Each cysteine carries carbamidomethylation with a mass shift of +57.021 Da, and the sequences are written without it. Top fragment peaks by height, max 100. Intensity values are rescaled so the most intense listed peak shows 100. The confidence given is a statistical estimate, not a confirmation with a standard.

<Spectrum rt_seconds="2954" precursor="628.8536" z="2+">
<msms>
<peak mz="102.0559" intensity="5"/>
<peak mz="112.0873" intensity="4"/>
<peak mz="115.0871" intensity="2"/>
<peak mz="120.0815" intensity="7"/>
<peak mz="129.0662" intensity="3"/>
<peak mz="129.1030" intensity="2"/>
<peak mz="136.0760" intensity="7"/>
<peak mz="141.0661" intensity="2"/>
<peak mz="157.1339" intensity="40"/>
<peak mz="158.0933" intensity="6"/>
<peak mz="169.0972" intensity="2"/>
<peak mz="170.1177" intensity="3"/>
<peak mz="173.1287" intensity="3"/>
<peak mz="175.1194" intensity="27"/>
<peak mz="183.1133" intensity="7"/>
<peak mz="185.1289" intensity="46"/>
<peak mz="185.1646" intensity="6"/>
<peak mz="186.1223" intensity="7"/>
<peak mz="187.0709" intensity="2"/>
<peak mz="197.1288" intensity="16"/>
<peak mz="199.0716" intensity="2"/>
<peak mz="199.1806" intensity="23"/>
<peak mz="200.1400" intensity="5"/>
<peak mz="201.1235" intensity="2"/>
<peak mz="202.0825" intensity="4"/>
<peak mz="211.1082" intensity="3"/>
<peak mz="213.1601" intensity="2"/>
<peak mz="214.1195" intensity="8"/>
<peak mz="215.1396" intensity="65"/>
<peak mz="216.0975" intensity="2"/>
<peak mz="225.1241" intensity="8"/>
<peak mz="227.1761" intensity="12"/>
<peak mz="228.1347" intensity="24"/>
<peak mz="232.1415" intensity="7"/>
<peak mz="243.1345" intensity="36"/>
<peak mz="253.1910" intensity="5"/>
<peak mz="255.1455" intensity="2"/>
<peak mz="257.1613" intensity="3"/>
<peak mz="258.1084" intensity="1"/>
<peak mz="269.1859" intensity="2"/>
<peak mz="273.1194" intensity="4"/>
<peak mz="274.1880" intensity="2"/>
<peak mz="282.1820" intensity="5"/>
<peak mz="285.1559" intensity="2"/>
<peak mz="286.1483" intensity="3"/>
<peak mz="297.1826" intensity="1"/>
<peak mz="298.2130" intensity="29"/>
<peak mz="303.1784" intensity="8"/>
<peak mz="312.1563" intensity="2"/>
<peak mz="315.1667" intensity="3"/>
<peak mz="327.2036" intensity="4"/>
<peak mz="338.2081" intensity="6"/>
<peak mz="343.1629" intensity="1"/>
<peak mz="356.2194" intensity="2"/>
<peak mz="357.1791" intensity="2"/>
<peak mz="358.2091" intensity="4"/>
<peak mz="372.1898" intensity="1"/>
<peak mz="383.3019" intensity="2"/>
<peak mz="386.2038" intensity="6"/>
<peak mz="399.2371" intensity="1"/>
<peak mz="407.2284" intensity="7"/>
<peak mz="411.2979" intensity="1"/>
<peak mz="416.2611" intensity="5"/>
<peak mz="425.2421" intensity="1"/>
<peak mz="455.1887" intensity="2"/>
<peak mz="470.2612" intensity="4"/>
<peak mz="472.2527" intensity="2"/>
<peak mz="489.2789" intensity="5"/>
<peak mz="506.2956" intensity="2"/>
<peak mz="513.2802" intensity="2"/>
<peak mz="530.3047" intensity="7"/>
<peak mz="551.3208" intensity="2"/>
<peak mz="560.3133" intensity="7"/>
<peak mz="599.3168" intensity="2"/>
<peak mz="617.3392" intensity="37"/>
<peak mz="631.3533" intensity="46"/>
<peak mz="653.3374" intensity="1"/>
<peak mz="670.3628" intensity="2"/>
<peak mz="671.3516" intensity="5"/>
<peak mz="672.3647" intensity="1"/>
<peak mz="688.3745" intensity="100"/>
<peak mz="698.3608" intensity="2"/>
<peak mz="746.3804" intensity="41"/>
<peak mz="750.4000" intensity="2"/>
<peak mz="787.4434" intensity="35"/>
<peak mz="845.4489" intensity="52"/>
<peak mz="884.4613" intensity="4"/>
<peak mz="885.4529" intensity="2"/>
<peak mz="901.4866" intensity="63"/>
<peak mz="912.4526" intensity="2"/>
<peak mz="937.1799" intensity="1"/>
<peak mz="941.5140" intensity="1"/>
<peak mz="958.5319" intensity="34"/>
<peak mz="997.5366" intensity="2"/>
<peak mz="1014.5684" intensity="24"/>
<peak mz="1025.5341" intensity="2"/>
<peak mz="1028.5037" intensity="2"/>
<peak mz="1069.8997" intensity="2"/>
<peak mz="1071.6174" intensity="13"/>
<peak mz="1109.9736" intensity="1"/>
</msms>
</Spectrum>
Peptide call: ELLNVASNIAGR, probability 0.99
Modified residues: none | Molecular formula: C53H93N17O18 | Monoisotopic mass: 1255.6884 Da | Precursor error: +3.3 ppm | Intensity explained: 56% | Bond coverage: 10 of 11 | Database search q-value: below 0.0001 | Order not fixed by the main ion series: E1-L2
Assigned peaks: y7 = 688.3745, a2 = 215.1396, y9 = 901.4866, y6 = 617.3392, b2 = 243.1345, y8 = 787.4434, y1 = 175.1194, int LN = 228.1347, y10 = 1014.5684, int LL-28 = 199.1806, int LL = 227.1761, y3 = 303.1784, int NV = 214.1195, b2-18 = 225.1241, int NV-28 = 186.1223, y5 = 530.3047, y2 = 232.1415, int ASNI = 386.2038, y1-17 = 158.0933, b3-18 = 338.2081, y4 = 416.2611, a1 = 102.0559, y7-17 = 671.3516, int LN-28 = 200.1400, int ASN = 273.1194, int SN = 202.0825, Imm-R-17 = 112.0873, y9-17 = 884.4613, b4 = 470.2612, int LNV = 327.2036, int AG = 129.0662, y3-17 = 286.1483, int SNI = 315.1667, y7-18 = 670.3628, int NVA = 285.1559, b3 = 356.2194, y5-17 = 513.2802, b5-18 = 551.3208, y10-17 = 997.5366, int NVAS = 372.1898, y4-17 = 399.2371
Likely interfering peptide: AIIIVDAANTVR [z=2] - b2 = 185.1289, y2 = 274.1880, b3 = 298.2130, b4 = 411.2979, y4 = 489.2789, y5 = 560.3133, y6 = 631.3533, y7 = 746.3804, y8 = 845.4489, y9 = 958.5319, y10 = 1071.6174

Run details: Recorded for this sample: material: cell pellet. The digesting enzyme was trypsin. Data acquired on Q Exactive.